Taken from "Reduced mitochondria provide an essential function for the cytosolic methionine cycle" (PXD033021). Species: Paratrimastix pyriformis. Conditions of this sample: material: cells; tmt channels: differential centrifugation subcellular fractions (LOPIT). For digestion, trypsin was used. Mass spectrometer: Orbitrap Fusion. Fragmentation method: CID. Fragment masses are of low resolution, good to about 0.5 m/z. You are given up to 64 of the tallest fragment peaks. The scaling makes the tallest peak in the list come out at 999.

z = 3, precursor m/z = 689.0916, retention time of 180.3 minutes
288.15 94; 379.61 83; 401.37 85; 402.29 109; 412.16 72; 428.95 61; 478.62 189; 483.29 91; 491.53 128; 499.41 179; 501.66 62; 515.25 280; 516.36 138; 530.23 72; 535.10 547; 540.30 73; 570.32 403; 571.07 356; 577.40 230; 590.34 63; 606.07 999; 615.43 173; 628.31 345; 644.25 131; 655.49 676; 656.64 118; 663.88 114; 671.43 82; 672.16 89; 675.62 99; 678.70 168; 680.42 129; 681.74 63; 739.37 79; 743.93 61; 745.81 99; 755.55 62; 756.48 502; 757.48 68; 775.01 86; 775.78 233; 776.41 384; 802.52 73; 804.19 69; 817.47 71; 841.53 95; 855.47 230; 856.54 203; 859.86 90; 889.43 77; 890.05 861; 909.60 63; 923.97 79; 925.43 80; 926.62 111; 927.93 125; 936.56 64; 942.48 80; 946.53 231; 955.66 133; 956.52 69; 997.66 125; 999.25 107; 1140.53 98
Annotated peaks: b10^2+ at 606.07, b11^2+ at 655.49, b8^2+ at 535.10, y6 at 756.48, b9^2+ at 570.32, b13^2+ at 776.41, y5 at 628.31, y4 at 515.25, b16^2+ at 946.53, y7 at 855.47, y9^2+ at 499.41, b7 at 955.66, y9 at 997.66, y8 at 926.62, y2 at 288.15, y3 at 401.37, y6-NH3 at 739.37, b15^2+ at 889.43, b7 isotope at 956.52, y6 isotope at 757.48, y8-NH3 at 909.60
Matches:
- (+229.16)-ILLDGVDIAAVQLNLLR, 90%
Chemical formula: C91[13C]4H166N23[15N]O26
Matched intensity: 51%
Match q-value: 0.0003
Organism: Paratrimastix pyriformis
Order not shown by the fragments: I1-D7